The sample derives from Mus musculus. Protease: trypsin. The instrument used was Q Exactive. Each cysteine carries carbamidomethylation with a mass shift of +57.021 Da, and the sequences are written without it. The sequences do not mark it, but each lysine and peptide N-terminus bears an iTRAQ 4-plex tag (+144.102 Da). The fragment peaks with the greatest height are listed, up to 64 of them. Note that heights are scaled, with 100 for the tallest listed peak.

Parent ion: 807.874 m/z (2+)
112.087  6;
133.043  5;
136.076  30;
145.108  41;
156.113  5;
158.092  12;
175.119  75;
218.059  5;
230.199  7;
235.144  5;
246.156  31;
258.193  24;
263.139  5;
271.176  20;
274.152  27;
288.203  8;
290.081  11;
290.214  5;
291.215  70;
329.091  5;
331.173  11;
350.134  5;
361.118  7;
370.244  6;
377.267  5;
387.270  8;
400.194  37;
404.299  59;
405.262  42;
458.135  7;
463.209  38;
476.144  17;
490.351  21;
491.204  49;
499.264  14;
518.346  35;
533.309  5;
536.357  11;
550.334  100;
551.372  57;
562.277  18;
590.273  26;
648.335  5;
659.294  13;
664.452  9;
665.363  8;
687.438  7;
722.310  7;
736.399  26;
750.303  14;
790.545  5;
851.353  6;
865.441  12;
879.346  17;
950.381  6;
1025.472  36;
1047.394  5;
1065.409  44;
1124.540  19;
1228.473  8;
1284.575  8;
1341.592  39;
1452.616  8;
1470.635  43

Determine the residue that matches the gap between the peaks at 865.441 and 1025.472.
Gap 160.031: cysteine (C) with carbamidomethylation, residue mass 160.031.

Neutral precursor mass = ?
Mass (neutral) 1613.733 Da, computed as (m/z − 1.00728) × 2.

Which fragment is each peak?
175.119 -> y1 +R, 288.203 -> y2 +L, 387.270 -> y3 +V, 550.334 -> y4 +Y, 665.363 -> y5 +D, 736.399 -> y6 +A, 865.441 -> y7 +E, 1025.472 -> y8 +C, 1124.540 -> y9 +V, 1284.575 -> y10 +C, 1341.592 -> y11 +G, 274.152 -> b1 +E, 331.173 -> b2 +G, 491.204 -> b3 +C, 590.273 -> b4 +V, 750.303 -> b5 +C, 879.346 -> b6 +E, 950.381 -> b7 +A, 1065.409 -> b8 +D, 1228.473 -> b9 +Y, 158.092 -> y1-NH3, 271.176 -> y2-NH3, 370.244 -> y3-NH3, 533.309 -> y4-NH3, 648.335 -> y5-NH3, 1047.394 -> b8-H2O, 246.156 -> a1, 463.209 -> a3, 562.277 -> a4, 722.310 -> a5, 851.353 -> a6, 218.059 -> GC internal, 235.144 -> YV-CO internal, 263.139 -> YV internal, 290.081 -> CE internal, 350.134 -> ADY internal, 361.118 -> CEA internal, 476.144 -> CEAD internal, 112.087 -> immonium R-NH3, 133.043 -> immonium C(cam), 136.076 -> immonium Y, 145.108 -> intact tag

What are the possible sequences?
EGCVCEADYVLR [0.99]